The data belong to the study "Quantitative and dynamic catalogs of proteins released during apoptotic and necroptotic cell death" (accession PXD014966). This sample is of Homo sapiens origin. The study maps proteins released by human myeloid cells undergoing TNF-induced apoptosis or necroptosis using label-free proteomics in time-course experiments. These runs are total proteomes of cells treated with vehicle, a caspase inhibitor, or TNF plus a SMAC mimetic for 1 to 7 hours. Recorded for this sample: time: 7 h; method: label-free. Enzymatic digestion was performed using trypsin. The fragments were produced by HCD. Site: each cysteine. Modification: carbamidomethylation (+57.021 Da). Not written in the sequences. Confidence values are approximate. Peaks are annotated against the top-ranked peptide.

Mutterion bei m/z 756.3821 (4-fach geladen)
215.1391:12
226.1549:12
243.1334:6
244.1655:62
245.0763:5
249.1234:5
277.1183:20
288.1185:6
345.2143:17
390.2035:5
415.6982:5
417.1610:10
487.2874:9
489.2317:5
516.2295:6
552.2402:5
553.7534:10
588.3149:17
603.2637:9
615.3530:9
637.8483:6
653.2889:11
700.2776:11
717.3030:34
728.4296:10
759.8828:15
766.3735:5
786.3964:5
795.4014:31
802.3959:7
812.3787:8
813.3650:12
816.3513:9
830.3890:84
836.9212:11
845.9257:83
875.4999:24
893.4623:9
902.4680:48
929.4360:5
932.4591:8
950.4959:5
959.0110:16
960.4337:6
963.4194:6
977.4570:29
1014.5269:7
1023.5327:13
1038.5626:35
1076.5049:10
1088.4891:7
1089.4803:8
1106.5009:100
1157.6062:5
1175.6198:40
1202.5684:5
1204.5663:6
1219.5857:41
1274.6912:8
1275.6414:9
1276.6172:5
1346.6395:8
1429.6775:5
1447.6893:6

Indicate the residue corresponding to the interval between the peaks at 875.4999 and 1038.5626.
The spacing comes out at 163.0627. That corresponds to tyrosine (Y), residue mass 163.0633.

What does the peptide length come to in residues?
It contains 26 residues.

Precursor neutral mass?
First m/z − 1.00728, then × 4: 3021.499 Da.

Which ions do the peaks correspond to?
215.1391 internal IT | 226.1549 y2-H2O+ | 243.1334 internal EI | 244.1655 y2+ | 245.0763 internal DE | 249.1234 internal FE-CO | 277.1183 internal FE | 288.1185 internal TAD | 345.2143 y3+ | 390.2035 internal LFE | 415.6982 b7++ | 417.1610 internal TADE | 487.2874 y5+ | 489.2317 b8++ | 553.7534 b9++ | 588.3149 y10++ | 603.2637 b5+ | 637.8483 y11++ | 700.2776 b6-NH3+ | 717.3030 b6+ | 728.4296 y7+ | 759.8828 y13++ | 786.3964 y14-H2O++ | 795.4014 y14++ | 802.3959 a7+ | 812.3787 b7-H2O+ | 813.3650 b7-NH3+ | 830.3890 b7+ | 836.9212 y15-H2O++ | 845.9257 y15++ | 875.4999 y8+ | 902.4680 y16++ | 950.4959 y17-NH3++ | 959.0110 y17++ | 960.4337 b8-NH3+ | 977.4570 b8+ | 1014.5269 y18-H2O++ | 1023.5327 y18++ | 1038.5626 y9+ | 1088.4891 b9-H2O+ | 1089.4803 b9-NH3+ | 1106.5009 b9+ | 1157.6062 y10-H2O+ | 1175.6198 y10+ | 1202.5684 b10-NH3+ | 1219.5857 b10+ | 1274.6912 y11+

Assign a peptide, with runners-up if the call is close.
KSEEENLFEIITADEVHYFLQAATPK
Confidence: 0.99